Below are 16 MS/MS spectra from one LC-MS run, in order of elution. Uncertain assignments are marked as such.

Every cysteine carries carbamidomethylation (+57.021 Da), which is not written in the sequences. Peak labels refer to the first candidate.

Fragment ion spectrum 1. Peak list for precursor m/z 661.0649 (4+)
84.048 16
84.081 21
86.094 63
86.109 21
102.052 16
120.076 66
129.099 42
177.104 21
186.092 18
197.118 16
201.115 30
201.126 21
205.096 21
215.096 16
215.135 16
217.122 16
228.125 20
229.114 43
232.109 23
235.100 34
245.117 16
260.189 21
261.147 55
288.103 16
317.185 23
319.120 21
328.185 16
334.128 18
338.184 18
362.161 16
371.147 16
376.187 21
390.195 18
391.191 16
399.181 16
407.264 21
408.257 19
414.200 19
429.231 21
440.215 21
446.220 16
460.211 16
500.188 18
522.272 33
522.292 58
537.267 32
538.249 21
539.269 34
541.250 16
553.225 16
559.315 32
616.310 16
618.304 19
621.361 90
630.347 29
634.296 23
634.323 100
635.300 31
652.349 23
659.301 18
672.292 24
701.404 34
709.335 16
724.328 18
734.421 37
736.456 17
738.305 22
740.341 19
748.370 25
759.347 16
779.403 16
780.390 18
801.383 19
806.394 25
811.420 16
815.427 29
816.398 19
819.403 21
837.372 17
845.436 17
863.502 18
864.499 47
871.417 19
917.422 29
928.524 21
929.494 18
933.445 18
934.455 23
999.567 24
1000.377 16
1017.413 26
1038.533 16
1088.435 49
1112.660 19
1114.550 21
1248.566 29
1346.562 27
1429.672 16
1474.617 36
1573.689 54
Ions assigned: 261.147 is y3+, 390.195 is y4+, 537.267 is y5+, 634.323 is y6+, 819.403 is y8+, 934.455 is y9+, 672.292 is b6+, 1114.550 is b10+, 724.328 is b13++, 616.310 is y6-H2O+, 801.383 is y8-H2O+, 917.422 is y9-NH3+, 1429.672 is b13-H2O+, 845.436 is b15-H2O++, 84.081 is imm K-NH3, 86.094 is imm L/I, 102.052 is imm E
Potential peptides:
* AQNDDKLTIDFEGFIDNAPFEGGK: 0.90
Error: -1.5 ppm; Share of listed intensity explained: 20%

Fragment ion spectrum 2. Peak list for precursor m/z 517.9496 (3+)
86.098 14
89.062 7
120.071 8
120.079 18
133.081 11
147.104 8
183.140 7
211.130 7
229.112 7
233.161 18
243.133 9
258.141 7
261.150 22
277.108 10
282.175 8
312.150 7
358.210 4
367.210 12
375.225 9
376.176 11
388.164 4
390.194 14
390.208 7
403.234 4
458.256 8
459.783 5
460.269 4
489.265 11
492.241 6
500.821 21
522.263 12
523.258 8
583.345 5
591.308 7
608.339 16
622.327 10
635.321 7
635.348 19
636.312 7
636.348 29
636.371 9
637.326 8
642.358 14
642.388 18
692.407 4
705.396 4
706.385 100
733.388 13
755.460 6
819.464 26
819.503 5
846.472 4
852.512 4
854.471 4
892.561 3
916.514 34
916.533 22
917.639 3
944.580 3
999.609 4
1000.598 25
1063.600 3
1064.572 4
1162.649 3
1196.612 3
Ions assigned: 375.225 is y3+, 522.263 is y4+, 635.348 is y5+, 706.385 is y6+, 819.464 is y7+, 916.514 is y8+, 1063.600 is y9+, 1162.649 is y10+, 261.150 is b2+, 390.208 is b3+, 489.265 is b4+, 636.348 is b5+, 733.388 is b6+, 846.472 is b7+, 258.141 is y2-H2O+, 358.210 is y3-NH3+, 458.256 is y4-CH4SO+, 642.388 is y6-CH4SO+, 755.460 is y7-CH4SO+, 852.512 is y8-CH4SO+, 637.326 is y11-H2O++, 233.161 is a2+, 608.339 is a5+, 705.396 is a6+, 523.258 is internal FEVF, 86.098 is imm L/I, 120.079 is imm F
Potential peptides:
* LFEVFPLALM(ox)VEK: 0.99
Error: -9.6 ppm; Share of listed intensity explained: 58%

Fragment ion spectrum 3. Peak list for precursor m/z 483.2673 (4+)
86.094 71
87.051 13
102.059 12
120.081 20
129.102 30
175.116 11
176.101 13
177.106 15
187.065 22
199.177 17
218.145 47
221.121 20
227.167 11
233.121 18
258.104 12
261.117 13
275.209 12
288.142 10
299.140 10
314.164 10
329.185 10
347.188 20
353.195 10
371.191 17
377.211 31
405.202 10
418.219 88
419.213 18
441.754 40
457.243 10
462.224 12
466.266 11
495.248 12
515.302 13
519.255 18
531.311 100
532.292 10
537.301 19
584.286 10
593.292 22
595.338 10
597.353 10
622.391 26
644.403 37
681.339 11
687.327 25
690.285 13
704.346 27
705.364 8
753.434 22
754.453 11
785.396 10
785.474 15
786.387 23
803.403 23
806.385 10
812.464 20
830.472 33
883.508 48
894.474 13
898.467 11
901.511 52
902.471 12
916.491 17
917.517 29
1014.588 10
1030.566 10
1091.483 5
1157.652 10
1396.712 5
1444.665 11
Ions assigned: 218.145 is y2+, 347.188 is y3+, 418.219 is y4+, 531.311 is y5+, 644.403 is y6+, 830.472 is y8+, 901.511 is y9+, 1014.588 is y10+, 405.202 is b4+, 462.224 is b5+, 519.255 is b6+, 704.346 is b8+, 803.403 is b9+, 916.491 is b10+, 1157.652 is b13+, 129.102 is y1-H2O+, 329.185 is y3-H2O+, 812.464 is y8-H2O+, 883.508 is y9-H2O+, 754.453 is y16-H2O++, 288.142 is b3-H2O+, 687.327 is b8-NH3+, 785.396 is b9-H2O+, 786.387 is b9-NH3+, 898.467 is b10-H2O+, 221.121 is a2+, 258.104 is internal AGE, 371.191 is internal LAGE, 86.094 is imm L/I, 120.081 is imm F
Potential peptides:
* FTGVGGQGVLLAGEILAEAK: 0.99
Error: -8.8 ppm; Share of listed intensity explained: 59%

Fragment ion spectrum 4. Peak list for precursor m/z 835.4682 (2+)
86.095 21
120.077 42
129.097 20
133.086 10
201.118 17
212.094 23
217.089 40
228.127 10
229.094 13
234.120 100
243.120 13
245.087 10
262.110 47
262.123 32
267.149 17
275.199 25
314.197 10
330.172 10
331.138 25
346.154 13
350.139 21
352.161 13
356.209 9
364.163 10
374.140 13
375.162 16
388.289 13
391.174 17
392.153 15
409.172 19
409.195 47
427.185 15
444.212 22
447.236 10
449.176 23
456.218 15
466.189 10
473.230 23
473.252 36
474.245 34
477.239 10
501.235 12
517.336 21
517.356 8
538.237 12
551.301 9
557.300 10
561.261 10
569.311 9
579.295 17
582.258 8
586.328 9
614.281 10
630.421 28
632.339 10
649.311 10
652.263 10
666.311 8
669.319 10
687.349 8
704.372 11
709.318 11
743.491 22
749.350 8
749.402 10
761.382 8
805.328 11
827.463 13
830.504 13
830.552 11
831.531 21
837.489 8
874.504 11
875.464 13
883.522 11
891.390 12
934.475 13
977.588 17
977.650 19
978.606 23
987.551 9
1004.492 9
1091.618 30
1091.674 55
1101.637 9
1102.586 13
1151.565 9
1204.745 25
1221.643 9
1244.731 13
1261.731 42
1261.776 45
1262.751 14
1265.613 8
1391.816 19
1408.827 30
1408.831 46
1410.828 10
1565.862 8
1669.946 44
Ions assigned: 275.199 is y2+, 388.289 is y3+, 517.336 is y4+, 630.421 is y5+, 743.491 is y6+, 830.552 is y7+, 977.588 is y8+, 1091.618 is y9+, 1204.745 is y10+, 1261.731 is y11+, 1408.827 is y12+, 262.123 is b2+, 409.195 is b3+, 579.295 is b5+, 1244.731 is y11-NH3+, 1391.816 is y12-NH3+, 245.087 is b2-NH3+, 391.174 is b3-H2O+, 392.153 is b3-NH3+, 449.176 is b4-NH3+, 561.261 is b5-H2O+, 1265.613 is b11-NH3+, 234.120 is a2+, 551.301 is a5+, 1669.946 is prec+, 352.161 is internal FFG, 86.095 is imm L/I, 1262.751 is y11+ 13C
Potential peptides:
* NFFGLNFSLLEIKK: 0.99
Error: -1.2 ppm; Share of listed intensity explained: 37%

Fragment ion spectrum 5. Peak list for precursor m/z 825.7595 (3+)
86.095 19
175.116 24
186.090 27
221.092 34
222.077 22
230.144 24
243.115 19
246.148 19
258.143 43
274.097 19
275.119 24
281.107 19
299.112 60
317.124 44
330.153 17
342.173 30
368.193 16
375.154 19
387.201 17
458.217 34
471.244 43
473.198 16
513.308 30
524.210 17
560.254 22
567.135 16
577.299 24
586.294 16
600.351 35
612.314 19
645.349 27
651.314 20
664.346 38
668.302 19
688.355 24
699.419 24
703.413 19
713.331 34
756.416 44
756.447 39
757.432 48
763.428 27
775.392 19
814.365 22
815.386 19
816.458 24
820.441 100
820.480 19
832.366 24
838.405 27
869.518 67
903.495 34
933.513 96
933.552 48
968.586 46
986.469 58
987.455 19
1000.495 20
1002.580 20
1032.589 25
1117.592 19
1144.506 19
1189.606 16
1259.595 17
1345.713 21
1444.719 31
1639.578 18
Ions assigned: 175.116 is y1+, 246.148 is y2+, 577.299 is y5+, 664.346 is y6+, 763.428 is y7+, 820.441 is y8+, 933.513 is y9+, 1032.589 is y10+, 1345.713 is y14+, 458.217 is b5+, 832.366 is b8+, 513.308 is y5-CH4SO+, 869.518 is y9-CH4SO+, 968.586 is y10-CH4SO+, 600.351 is y12-H2O++, 1000.495 is y20-H2O++, 651.314 is b7-H2O+, 814.365 is b8-H2O+, 815.386 is b8-NH3+, 274.097 is internal DGT, 86.095 is imm L/I
Potential peptides:
* ALDGTPNYANLGANAVLGVSM(ox)ALAR: 0.90
Error: -0.8 ppm; Share of listed intensity explained: 37%

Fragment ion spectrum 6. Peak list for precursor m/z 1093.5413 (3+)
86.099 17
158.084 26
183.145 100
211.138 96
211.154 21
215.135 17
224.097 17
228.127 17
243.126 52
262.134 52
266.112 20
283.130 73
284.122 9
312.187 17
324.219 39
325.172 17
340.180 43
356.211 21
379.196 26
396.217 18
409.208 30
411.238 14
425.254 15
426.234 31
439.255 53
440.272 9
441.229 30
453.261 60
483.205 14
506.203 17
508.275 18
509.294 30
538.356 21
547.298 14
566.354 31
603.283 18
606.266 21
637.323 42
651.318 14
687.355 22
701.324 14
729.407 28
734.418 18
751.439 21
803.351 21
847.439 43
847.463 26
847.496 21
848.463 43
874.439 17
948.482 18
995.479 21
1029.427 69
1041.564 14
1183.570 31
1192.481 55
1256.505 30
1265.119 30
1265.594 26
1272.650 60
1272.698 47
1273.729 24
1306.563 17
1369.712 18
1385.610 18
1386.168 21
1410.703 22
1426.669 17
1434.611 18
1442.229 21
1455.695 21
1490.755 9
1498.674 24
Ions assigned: 262.134 is y2+, 409.208 is y3+, 508.275 is y4+, 637.323 is y5+, 847.463 is y7+, 948.482 is y8+, 1272.698 is y11+, 1385.610 is y23++, 1442.229 is y24++, 1498.674 is y25++, 283.130 is b3+, 396.217 is b4+, 509.294 is b5+, 751.439 is b7+, 1265.119 is b22++, 1386.168 is b24++, 1369.712 is y12-H2O+, 266.112 is b3-NH3+, 379.196 is b4-NH3+, 734.418 is b7-NH3+, 995.479 is b17-NH3++, 1426.669 is b25-H2O++, 312.187 is internal LTP, 340.180 is internal PLE, 356.211 is internal ILE, 426.234 is internal PNLT, 439.255 is internal PLEV, 441.229 is internal TPLE, 566.354 is internal PILEL, 729.407 is internal PILELY, 86.099 is imm L/I
Potential peptides:
* NAPILELYPEM(ox)DGRFEDPNLTPLEVFDK: 0.90
Error: +5.1 ppm; Share of listed intensity explained: 42%

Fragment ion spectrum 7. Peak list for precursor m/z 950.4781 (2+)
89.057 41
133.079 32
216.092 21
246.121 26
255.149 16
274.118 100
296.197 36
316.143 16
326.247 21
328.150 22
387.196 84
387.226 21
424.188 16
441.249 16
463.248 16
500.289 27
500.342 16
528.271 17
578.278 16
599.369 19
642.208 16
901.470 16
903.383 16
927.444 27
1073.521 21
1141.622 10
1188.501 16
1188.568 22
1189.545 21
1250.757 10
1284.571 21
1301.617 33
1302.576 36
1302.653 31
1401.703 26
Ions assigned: 463.248 is y4+, 578.278 is y5+, 1073.521 is y9+, 1188.501 is y10+, 1301.617 is y11+, 274.118 is b2+, 387.196 is b3+, 500.289 is b4+, 599.369 is b5+, 1284.571 is y11-NH3+, 246.121 is a2+, 326.247 is internal LLV
Potential peptides:
* LCLLVLDSFNFDTQSK: 0.99
Error: -1.7 ppm; Share of listed intensity explained: 44%

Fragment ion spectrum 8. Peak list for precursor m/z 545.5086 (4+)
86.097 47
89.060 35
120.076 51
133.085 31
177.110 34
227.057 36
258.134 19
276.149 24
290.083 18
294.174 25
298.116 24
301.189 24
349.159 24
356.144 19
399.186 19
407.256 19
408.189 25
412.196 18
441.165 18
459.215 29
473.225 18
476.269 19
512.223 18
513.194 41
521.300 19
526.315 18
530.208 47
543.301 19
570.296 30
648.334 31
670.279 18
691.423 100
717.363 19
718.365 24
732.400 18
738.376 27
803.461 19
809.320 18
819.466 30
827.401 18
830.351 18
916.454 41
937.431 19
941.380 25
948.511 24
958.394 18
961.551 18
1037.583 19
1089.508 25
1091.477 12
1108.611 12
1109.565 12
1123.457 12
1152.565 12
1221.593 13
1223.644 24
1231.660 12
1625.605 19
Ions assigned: 294.174 is y2+, 407.256 is y3+, 521.300 is y4+, 691.423 is y6+, 819.466 is y7+, 948.511 is y8+, 1221.593 is y10+, 530.208 is b5+, 958.394 is b8+, 1091.477 is y9-NH3+, 227.057 is b2-NH3+, 441.165 is b4-H2O+, 512.223 is b5-H2O+, 513.194 is b5-NH3+, 941.380 is b8-NH3+, 86.097 is imm L/I, 120.076 is imm F
Potential peptides:
* DQTNAWQNLCEQGLNLFK: 0.90
Error: -5.1 ppm; Share of listed intensity explained: 38%

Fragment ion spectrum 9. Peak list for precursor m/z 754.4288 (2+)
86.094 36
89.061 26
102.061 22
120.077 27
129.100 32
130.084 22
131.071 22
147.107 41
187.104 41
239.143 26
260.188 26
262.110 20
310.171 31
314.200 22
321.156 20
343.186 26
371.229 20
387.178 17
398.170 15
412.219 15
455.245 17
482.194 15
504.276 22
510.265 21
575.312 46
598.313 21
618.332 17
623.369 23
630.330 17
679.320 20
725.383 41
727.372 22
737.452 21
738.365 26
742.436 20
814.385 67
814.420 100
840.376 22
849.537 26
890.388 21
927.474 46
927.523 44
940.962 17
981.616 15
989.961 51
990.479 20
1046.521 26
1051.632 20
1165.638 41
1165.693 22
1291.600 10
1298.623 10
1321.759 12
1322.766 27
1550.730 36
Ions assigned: 147.107 is y1+, 310.171 is y2+, 623.369 is y5+, 849.537 is y7+, 1051.632 is y9+, 1165.638 is y10+, 1321.759 is y12+, 187.104 is b2+, 343.186 is b4+, 129.100 is y1-H2O+, 130.084 is y1-NH3+, 510.265 is b6-H2O+, 314.200 is internal ILS, 86.094 is imm L/I
Potential peptides:
* SVGVNAMILSLLYK: 0.99
Error: -3.3 ppm; Share of listed intensity explained: 26%

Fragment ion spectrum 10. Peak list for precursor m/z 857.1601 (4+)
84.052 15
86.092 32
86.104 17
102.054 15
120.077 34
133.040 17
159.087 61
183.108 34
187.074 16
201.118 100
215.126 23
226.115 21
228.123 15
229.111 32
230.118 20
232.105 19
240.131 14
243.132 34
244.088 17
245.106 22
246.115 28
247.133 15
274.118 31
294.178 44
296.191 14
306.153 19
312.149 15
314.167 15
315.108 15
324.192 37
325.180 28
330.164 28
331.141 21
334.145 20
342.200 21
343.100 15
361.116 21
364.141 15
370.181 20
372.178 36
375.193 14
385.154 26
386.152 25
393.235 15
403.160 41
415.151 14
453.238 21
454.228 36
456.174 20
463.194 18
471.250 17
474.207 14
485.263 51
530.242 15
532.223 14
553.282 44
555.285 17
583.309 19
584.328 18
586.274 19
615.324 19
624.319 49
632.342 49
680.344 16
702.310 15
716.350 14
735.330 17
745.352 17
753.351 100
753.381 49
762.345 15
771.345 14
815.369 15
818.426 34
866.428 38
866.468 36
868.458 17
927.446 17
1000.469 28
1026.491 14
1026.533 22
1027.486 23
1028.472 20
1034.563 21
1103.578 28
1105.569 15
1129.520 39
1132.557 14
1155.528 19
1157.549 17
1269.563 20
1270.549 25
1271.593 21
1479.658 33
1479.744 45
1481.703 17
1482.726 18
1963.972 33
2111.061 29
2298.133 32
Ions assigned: 294.178 is y2+, 393.235 is y3+, 553.282 is y4+, 624.319 is y5+, 753.351 is y6+, 866.428 is y7+, 1026.491 is y8+, 1155.528 is y9+, 1269.563 is y10+, 1479.658 is y12+, 1963.972 is y16+, 2111.061 is y17+, 229.111 is b2+, 342.200 is b3+, 471.250 is b4+, 815.369 is b7+, 1000.469 is b9+, 1129.520 is b10+, 735.330 is y6-H2O+, 324.192 is b3-H2O+, 453.238 is b4-H2O+, 1271.593 is b21-H2O++, 102.054 is a1+, 201.118 is a2+, 312.149 is internal LES-H2O, 314.167 is internal IEA, 330.164 is internal LES, 331.141 is internal ACV, 361.116 is internal EAC, 385.154 is internal ESW-H2O, 403.160 is internal ESW, 454.228 is internal EPLN, 463.194 is internal EWF, 474.207 is internal CIEA, 133.040 is imm C(cam), 1270.549 is y10+ 13C
Potential peptides:
* EVLESWANAEWFLNKEPLNECIEACVFK: 0.99
Error: +0.1 ppm; Share of listed intensity explained: 42%

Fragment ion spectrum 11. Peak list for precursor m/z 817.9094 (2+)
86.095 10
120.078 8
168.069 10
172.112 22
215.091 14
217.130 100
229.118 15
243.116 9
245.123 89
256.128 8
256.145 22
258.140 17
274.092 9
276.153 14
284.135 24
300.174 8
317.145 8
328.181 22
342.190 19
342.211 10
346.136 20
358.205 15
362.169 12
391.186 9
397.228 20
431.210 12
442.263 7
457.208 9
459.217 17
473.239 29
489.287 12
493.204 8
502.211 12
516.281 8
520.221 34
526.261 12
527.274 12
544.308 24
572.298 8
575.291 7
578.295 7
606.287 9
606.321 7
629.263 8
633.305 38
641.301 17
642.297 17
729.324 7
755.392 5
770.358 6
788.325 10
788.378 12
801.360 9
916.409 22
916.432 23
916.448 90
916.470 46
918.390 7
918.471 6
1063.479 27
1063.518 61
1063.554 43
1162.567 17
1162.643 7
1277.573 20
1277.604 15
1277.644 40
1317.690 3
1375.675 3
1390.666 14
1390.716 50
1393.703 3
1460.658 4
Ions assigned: 276.153 is y2+, 391.186 is y3+, 520.221 is y4+, 633.305 is y5+, 916.448 is y7+, 1063.518 is y8+, 1162.567 is y9+, 1277.604 is y10+, 1390.666 is y11+, 245.123 is b2+, 358.205 is b3+, 473.239 is b4+, 572.298 is b5+, 258.140 is y2-H2O+, 502.211 is y4-H2O+, 801.360 is y6-H2O+, 217.130 is a2+, 544.308 is a5+, 229.118 is internal ID, 256.145 is internal PW-CO, 284.135 is internal PW, 328.181 is internal IDV, 362.169 is internal DVF, 431.210 is internal FPW, 459.217 is internal DVFP, 526.261 is internal PWIE, 86.095 is imm L/I, 120.078 is imm F
Potential peptides:
* MLIDVFPWIEDEK: 0.99
Error: -1.2 ppm; Share of listed intensity explained: 54%

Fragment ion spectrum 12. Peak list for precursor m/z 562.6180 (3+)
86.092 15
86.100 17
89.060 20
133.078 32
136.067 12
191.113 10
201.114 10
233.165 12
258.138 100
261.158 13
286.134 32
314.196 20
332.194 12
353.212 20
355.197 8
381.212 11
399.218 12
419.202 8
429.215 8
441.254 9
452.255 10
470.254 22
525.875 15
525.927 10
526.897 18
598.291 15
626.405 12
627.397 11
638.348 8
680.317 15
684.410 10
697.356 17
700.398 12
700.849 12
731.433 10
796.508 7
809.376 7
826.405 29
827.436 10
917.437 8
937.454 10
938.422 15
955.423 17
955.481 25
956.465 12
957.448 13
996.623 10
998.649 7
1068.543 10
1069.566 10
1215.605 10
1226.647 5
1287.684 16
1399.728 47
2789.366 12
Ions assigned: 355.197 is y3+, 598.291 is y5+, 697.356 is y6+, 826.405 is y7+, 955.423 is y8+, 1068.543 is y9+, 1215.605 is y10+, 680.317 is y6-NH3+, 809.376 is y7-NH3+, 937.454 is y8-H2O+, 938.422 is y8-NH3+, 314.196 is a3+
Potential peptides:
* DILEFLEEVENHAK: 0.99
Error: +0.8 ppm; Share of listed intensity explained: 20%

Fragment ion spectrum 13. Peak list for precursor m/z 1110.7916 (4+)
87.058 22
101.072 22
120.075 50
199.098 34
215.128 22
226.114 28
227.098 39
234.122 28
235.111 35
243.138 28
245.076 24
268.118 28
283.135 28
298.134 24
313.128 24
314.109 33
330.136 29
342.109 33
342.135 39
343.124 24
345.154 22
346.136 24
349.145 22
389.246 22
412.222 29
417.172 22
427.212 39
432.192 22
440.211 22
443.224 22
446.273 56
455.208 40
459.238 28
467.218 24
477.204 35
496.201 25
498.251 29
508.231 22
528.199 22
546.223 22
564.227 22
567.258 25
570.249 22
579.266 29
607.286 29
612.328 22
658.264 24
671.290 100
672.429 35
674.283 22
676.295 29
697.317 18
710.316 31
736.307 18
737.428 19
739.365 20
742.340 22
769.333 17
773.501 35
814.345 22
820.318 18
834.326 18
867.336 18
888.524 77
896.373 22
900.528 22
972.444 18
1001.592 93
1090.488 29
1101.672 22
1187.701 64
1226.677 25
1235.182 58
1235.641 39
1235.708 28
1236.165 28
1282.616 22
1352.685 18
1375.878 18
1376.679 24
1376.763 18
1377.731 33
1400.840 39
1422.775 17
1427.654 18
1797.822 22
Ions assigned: 389.246 is y3+, 446.273 is y4+, 672.429 is y6+, 773.501 is y7+, 888.524 is y8+, 1001.592 is y9+, 1187.701 is y11+, 1400.840 is y13+, 235.111 is b2+, 477.204 is b4+, 564.227 is b5+, 896.373 is b8+, 215.128 is y4-NH3++, 900.528 is y17-NH3++, 345.154 is b3-H2O+, 346.136 is b3-NH3+, 546.223 is b5-H2O+, 674.283 is b6-H2O+, 330.136 is internal SQN, 349.145 is internal NFS, 417.172 is internal SQNS, 87.058 is imm N, 101.072 is imm Q
Potential peptides:
* FSQNSQGFSGFNFSNFAHEDLDM(ox)TTTLNVSVLDTLLGNKK: 0.90
Error: +8.0 ppm; Share of listed intensity explained: 31%

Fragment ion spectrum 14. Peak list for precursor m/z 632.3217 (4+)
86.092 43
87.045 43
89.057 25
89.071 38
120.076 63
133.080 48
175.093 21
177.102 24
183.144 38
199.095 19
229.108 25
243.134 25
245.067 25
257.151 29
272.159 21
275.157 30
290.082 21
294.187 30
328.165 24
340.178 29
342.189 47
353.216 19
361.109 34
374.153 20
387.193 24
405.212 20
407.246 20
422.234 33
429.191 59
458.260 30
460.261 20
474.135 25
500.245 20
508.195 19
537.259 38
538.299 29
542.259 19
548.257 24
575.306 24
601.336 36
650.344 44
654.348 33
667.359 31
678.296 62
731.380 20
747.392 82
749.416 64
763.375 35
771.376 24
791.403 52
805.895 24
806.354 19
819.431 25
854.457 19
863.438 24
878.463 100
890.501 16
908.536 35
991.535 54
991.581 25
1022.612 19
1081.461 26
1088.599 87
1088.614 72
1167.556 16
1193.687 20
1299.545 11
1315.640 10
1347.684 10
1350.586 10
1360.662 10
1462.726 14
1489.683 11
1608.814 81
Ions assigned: 294.187 is y2+, 538.299 is y4+, 667.359 is y5+, 908.536 is y7+, 1022.612 is y8+, 654.348 is y11++, 747.392 is y13++, 1608.814 is y14+, 854.457 is y15++, 405.212 is b4+, 819.431 is b8+, 650.344 is y5-NH3+, 890.501 is y7-H2O+, 387.193 is b4-H2O+, 601.336 is b6-H2O+
Potential peptides:
* LGFSITEAVDGEDGLNKLEMLFK: 0.90
Error: -5.8 ppm; Share of listed intensity explained: 22%

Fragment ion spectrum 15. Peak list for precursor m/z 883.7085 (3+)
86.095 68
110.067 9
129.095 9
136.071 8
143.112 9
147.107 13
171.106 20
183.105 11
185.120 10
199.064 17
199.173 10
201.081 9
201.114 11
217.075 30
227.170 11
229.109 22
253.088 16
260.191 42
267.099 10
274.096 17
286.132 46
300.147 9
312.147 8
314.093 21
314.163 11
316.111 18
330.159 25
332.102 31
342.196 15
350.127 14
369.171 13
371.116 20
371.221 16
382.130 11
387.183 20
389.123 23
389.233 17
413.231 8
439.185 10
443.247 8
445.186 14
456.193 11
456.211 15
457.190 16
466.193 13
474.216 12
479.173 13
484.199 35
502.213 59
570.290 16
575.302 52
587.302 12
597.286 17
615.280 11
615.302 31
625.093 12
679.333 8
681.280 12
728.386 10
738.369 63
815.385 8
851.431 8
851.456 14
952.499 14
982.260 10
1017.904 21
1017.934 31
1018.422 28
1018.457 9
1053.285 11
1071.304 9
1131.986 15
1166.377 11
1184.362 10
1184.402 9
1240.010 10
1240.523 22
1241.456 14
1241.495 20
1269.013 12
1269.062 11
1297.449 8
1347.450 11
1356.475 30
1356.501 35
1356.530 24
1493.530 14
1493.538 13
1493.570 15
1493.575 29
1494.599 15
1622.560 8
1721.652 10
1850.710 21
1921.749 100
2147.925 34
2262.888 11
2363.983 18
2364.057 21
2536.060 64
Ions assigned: 147.107 is y1+, 2262.888 is y19+, 1131.986 is y19++, 2363.983 is y20+, 1240.010 is y21++, 171.106 is b2+, 286.132 is b3+, 387.183 is b4+, 466.193 is y8-H2O++, 369.171 is b4-H2O+, 143.112 is a2+, 86.095 is imm L/I, 1240.523 is y21++ 13C
Potential peptides:
* GLDTAVDM(ox)EDFFDEVLDDEAMQK: 0.40
* GLDTAVDMEDFFDEVLDDEAM(ox)QK: 0.15
The peaks do not settle the modification site.

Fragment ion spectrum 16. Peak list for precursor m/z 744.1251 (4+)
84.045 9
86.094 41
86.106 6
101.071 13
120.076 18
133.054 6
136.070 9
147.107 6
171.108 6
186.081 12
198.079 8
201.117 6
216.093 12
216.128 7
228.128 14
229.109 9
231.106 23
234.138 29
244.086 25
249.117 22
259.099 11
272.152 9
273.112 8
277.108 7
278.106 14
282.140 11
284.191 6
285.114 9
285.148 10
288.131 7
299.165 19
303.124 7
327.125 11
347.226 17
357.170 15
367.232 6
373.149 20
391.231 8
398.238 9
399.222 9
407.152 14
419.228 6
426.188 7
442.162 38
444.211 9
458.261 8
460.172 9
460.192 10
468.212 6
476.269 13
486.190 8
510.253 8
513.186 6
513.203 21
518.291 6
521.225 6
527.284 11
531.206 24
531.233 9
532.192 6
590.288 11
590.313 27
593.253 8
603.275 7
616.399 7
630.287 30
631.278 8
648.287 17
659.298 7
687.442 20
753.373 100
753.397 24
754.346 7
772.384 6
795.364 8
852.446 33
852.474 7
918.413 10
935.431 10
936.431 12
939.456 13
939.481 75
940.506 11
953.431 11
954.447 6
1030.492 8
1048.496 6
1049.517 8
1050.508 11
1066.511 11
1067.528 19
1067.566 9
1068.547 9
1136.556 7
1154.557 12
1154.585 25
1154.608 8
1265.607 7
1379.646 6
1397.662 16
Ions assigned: 234.138 is y2+, 347.226 is y3+, 476.269 is y4+, 590.313 is y5+, 753.373 is y6+, 852.446 is y7+, 939.481 is y8+, 1067.528 is y9+, 1154.557 is y10+, 1397.662 is y12+, 648.287 is b6+, 795.364 is b7+, 953.431 is b9+, 1066.511 is b10+, 216.128 is y2-H2O+, 458.261 is y4-H2O+, 1050.508 is y9-NH3+, 1136.556 is y10-H2O+, 1265.607 is y11-NH3+, 1379.646 is y12-H2O+, 1154.585 is y21-H2O++, 259.099 is b2-H2O+, 373.149 is b3-H2O+, 460.172 is b4-H2O+, 531.206 is b5-H2O+, 532.192 is b5-NH3+, 630.287 is b6-H2O+, 631.278 is b6-NH3+, 935.431 is b9-H2O+, 1048.496 is b10-H2O+, 249.117 is a2+, 171.108 is internal AV, 216.093 is internal QS, 284.191 is internal GII, 285.114 is internal SQS-H2O, 299.165 is internal QGI, 303.124 is internal SQS, 357.170 is internal IDQ, 398.238 is internal GLVQ, 399.222 is internal GIID, 407.152 is internal YNE, 419.228 is internal AVFT, 444.211 is internal IDQS, 84.045 is imm E-H2O, 86.094 is imm L/I, 101.071 is imm Q, 936.431 is b9-H2O+ 13C, 954.447 is b9+ 13C, 1068.547 is y9+ 13C
Potential peptides:
* EFNSAVFTGLVQGIIDQSQSVYNELSK: 0.99
Error: -1.8 ppm; Share of listed intensity explained: 60%

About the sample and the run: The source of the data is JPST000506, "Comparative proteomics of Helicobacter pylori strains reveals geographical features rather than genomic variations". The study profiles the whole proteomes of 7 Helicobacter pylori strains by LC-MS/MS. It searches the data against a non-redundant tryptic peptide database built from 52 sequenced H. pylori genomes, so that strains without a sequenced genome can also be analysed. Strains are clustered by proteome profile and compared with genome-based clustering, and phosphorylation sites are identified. Experimental condition: organism: Helicobacter pylori. Protease used: trypsin.